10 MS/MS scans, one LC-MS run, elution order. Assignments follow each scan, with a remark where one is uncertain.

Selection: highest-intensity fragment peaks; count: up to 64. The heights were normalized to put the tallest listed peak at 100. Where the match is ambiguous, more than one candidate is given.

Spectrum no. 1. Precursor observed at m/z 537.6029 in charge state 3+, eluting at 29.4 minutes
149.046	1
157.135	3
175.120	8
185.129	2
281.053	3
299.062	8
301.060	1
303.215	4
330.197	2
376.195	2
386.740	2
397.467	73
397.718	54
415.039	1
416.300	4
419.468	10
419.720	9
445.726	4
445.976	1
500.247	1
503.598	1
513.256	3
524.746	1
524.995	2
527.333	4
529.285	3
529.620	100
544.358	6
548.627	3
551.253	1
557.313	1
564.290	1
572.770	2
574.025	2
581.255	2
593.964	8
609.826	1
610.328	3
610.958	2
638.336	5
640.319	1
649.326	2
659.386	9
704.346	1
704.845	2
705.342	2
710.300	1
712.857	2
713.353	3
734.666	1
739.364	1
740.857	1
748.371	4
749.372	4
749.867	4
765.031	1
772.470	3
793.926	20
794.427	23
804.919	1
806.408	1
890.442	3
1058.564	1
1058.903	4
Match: IAEKDEEIDQLKR plus an aluminium ion in place of three protons (+23.958 Da), site not determined - 0.40
Peaks accounted for:
  175.120 y1
  303.215 y2
  416.300 y3
  544.358 y4
  659.386 y5
  330.197 y5++
  772.470 y6
  386.740 y6++
  649.326 y10++
  185.129 b2
  581.255 b5
  710.300 b6
  527.333 y4-NH3
  640.319 y10-H2O++
  704.845 y11-H2O++
  740.857 y12-NH3++
  157.135 a2
  705.342 y11-H2O++ isotope

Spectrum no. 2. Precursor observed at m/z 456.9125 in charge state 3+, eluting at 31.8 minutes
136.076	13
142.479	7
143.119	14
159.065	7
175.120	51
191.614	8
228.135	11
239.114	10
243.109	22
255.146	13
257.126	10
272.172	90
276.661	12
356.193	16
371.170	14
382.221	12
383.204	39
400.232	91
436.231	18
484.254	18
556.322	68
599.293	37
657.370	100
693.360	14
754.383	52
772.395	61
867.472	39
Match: INQQLDTK[+27.9949]QPR - 0.90
Mods: formylation on K8; Theoretical neutral mass: 1367.7157 Da; Intensity explained: 83%
Peaks accounted for:
  175.120 y1
  272.172 y2
  400.232 y3
  556.322 y4
  657.370 y5
  772.395 y6
  228.135 b2
  356.193 b3
  484.254 b4
  255.146 y2-NH3
  382.221 y3-H2O
  383.204 y3-NH3
  754.383 y6-H2O
  867.472 y7-H2O
  243.109 int NQ
  257.126 int QQ
  371.170 int NQQ

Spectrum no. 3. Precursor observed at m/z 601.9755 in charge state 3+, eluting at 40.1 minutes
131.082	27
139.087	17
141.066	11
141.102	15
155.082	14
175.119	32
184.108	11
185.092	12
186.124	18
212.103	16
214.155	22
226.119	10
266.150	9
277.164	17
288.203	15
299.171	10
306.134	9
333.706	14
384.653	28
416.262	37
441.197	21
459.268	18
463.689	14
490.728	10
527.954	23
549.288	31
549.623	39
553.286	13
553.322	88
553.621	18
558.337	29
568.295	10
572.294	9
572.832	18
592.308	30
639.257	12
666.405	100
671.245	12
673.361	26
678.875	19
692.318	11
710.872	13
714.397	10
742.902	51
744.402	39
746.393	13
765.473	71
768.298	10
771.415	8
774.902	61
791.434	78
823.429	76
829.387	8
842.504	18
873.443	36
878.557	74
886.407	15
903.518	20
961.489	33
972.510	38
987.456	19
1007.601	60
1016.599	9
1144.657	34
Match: [+57.0215]-TPGAM[+15.9949]EHELVLHQLR - 0.85
Mods: carbamidomethylation on the N-terminus and oxidation on M5; Theoretical neutral mass: 1802.9098 Da; Intensity explained: 61%
Peaks accounted for:
  175.119 y1
  288.203 y2
  416.262 y3
  553.322 y4
  277.164 y4++
  666.405 y5
  333.706 y5++
  765.473 y6
  878.557 y7
  1007.601 y8
  1144.657 y9
  572.832 y9++
  710.872 y11++
  746.393 y12++
  774.902 y13++
  823.429 y14++
  549.288 y14+++
  463.689 b8++
  678.875 y11-CH4SO++
  714.397 y12-CH4SO++
  742.902 y13-CH4SO++
  791.434 y14-CH4SO++
  131.082 a1
  155.082 int PG
  226.119 int PGA
  639.257 int PGAM[+15.9949]EH
  549.623 y14+++ isotope

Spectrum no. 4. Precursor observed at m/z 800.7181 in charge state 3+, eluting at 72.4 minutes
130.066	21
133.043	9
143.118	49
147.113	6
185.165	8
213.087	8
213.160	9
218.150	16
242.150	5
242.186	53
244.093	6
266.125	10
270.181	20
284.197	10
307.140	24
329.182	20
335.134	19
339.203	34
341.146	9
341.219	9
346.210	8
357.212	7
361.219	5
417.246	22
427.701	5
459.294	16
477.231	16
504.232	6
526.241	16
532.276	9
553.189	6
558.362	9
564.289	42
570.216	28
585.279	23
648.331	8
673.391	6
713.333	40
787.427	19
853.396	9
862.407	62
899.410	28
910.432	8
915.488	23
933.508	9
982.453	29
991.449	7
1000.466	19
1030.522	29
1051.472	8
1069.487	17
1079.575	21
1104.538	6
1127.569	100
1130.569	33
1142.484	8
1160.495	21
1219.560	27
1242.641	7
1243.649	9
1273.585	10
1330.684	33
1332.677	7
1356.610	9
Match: [+57.0215]-NYLHQWTC[+57.0215]LPDQNDVIQAK - 0.70
Peaks accounted for:
  147.113 y1
  218.150 y2
  346.210 y3
  459.294 y4
  558.362 y5
  673.391 y6
  787.427 y7
  915.488 y8
  1030.522 y9
  1127.569 y10
  564.289 y10++
  335.134 b2
  585.279 b4
  713.333 b5
  899.410 b6
  1000.466 b7
  1160.495 b8
  1273.585 b9
  329.182 y3-NH3
  982.453 b7-H2O
  1142.484 b8-H2O
  307.140 a2
  185.165 int VI-CO
  213.087 int PD
  213.160 int VI
  242.150 int IQ
  244.093 int DQ
  266.125 int HQ
  341.146 int PDQ
  341.219 int VIQ
  570.216 int PDQND
  133.043 immonium C(cam)

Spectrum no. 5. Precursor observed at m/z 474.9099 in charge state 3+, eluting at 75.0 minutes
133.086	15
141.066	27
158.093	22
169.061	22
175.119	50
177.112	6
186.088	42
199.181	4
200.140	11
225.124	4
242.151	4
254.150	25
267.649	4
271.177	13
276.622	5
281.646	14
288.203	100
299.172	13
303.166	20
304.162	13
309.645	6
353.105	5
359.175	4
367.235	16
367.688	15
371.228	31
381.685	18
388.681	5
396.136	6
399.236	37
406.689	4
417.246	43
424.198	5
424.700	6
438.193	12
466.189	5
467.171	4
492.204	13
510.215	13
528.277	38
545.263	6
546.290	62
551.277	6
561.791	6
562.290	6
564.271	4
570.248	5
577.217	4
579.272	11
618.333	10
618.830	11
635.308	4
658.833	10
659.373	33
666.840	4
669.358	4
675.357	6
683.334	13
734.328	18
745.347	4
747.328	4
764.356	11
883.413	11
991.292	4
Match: ANLLQAEIEELR and an aluminium ion in place of three protons (+23.958 Da), position not fixed by the fragments - 0.90
Peaks accounted for:
  175.119 y1
  288.203 y2
  417.246 y3
  570.248 y4
  683.334 y5
  406.689 y6++
  883.413 y7
  186.088 b2
  299.172 b3
  399.236 y3-H2O
  276.622 y4-H2O++
  169.061 b2-NH3
  158.093 a2
  271.177 a3
  396.136 int EIE[+23.9581]
  467.171 int AEIE[+23.9581]

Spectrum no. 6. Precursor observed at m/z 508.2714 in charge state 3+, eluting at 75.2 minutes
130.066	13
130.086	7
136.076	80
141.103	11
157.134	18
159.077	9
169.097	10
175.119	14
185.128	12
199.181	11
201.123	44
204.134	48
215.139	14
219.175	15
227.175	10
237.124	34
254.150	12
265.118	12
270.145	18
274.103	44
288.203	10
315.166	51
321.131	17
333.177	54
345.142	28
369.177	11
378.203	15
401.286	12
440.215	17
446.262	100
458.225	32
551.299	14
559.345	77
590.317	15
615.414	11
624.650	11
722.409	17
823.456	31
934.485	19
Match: LASADIETYLLEK[+57.0215] - 0.45; LASADIETYLLE[+57.0215]K - 0.30
The site of the modification is ambiguous.
Peaks accounted for for the leading candidate:
  204.134 y1
  333.177 y2
  446.262 y3
  559.345 y4
  722.409 y5
  823.456 y6
  185.128 b2
  458.225 b5
  315.166 y2-H2O
  934.485 y7-H2O
  254.150 b3-H2O
  440.215 b5-H2O
  157.134 a2
  159.077 int AS
  199.181 int LL-CO
  227.175 int LL
  237.124 int TY-CO
  265.118 int TY
  274.103 int SAD
  345.142 int ASAD
  378.203 int TYL
  136.076 immonium Y

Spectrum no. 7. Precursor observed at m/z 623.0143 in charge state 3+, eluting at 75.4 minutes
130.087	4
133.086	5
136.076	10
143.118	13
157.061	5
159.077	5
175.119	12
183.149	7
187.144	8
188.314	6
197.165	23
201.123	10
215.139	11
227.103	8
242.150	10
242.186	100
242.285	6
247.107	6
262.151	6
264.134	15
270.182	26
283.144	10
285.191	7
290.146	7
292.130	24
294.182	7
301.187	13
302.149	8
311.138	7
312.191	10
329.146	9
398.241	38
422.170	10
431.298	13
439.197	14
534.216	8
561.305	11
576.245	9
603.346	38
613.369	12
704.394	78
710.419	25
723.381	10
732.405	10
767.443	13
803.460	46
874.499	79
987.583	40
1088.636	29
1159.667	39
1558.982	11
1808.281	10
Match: [+57.0215]-VIQYFATIAATGDLAKK - 0.70
Peaks accounted for:
  803.460 y8
  874.499 y9
  987.583 y10
  1088.636 y11
  1159.667 y12
  270.182 b2
  398.241 b3
  561.305 b4
  130.087 y1-NH3
  613.369 y6-H2O
  242.186 a2
  159.077 int TG
  187.144 int TI-CO
  215.139 int TI
  242.150 int IQ
  264.134 int QY-CO
  283.144 int YF-CO
  292.130 int QY
  311.138 int YF
  439.197 int QYF
  136.076 immonium Y

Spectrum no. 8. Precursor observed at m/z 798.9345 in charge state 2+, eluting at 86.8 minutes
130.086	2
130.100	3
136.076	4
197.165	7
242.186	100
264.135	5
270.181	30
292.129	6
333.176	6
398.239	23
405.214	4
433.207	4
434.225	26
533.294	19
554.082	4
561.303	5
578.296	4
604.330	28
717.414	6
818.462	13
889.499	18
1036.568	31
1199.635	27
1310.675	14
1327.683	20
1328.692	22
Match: [+57.0215]-VIQYFATIAVTGEK - 0.60
Peaks accounted for:
  333.176 y3
  434.225 y4
  533.294 y5
  604.330 y6
  717.414 y7
  818.462 y8
  889.499 y9
  1036.568 y10
  1199.635 y11
  1327.683 y12
  270.181 b2
  398.239 b3
  561.303 b4
  130.086 y1-NH3
  242.186 a2
  264.135 int QY-CO
  292.129 int QY
  405.214 int IQY
  136.076 immonium Y
  1328.692 y12 isotope

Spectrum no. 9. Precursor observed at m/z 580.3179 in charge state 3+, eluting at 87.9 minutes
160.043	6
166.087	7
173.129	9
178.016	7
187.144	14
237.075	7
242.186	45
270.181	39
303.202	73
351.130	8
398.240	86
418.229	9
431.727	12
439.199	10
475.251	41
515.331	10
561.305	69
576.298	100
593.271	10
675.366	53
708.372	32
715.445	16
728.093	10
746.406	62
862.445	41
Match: [+57.0215]-VIQYFATIAATGDLAK - 0.40
Peaks accounted for:
  675.366 y7
  746.406 y8
  270.181 b2
  398.240 b3
  561.305 b4
  708.372 b5
  862.445 b7-H2O
  242.186 a2
  439.199 int QYF

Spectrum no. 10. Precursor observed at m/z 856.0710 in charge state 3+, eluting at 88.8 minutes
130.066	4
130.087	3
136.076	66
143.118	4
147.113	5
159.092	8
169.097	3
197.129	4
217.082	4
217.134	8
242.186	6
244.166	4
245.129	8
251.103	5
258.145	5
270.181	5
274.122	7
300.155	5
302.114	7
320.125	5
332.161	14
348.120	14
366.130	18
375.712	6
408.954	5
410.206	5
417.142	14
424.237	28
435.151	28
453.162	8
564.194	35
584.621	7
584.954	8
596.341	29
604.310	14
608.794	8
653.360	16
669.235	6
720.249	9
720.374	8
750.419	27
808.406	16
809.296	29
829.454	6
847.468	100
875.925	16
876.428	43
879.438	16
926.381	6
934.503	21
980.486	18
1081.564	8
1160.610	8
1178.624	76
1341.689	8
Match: [+27.9949]-SSYSESSAVVAEYPFSPPGPPGTPK - 0.85
Mods: formylation on the N-terminus; Theoretical neutral mass: 2565.1911 Da; Intensity explained: 72%; Protein match: Titin (Ttn, A2ASS6); Protein positions: 27359-27383; Protein's organism: Mus musculus
Peaks accounted for:
  147.113 y1
  244.166 y2
  596.341 y6
  653.360 y7
  750.419 y8
  375.712 y8++
  847.468 y9
  424.237 y9++
  934.503 y10
  1081.564 y11
  1178.624 y12
  1341.689 y13
  366.130 b3
  453.162 b4
  669.235 b6
  926.381 b9
  130.087 y1-NH3
  829.454 y9-H2O
  1160.610 y12-H2O
  348.120 b3-H2O
  435.151 b4-H2O
  564.194 b5-H2O
  809.296 b8-H2O
  217.082 int SE
  217.134 int PF-CO
  245.129 int PF
  251.103 int SY
  258.145 int SAV
  270.181 int AVV
  300.155 int VAE
  332.161 int PFS
  136.076 immonium Y

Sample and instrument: Species sampled: Mus musculus. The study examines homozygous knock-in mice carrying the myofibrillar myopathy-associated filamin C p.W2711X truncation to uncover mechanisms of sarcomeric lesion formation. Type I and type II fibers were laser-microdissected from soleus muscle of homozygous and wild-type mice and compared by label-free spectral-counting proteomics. Sample details: material: soleus muscle fiber sarcoplasm, laser-microdissected; extract: tryptic digest. The digesting enzyme was trypsin. Recorded on Q Exactive.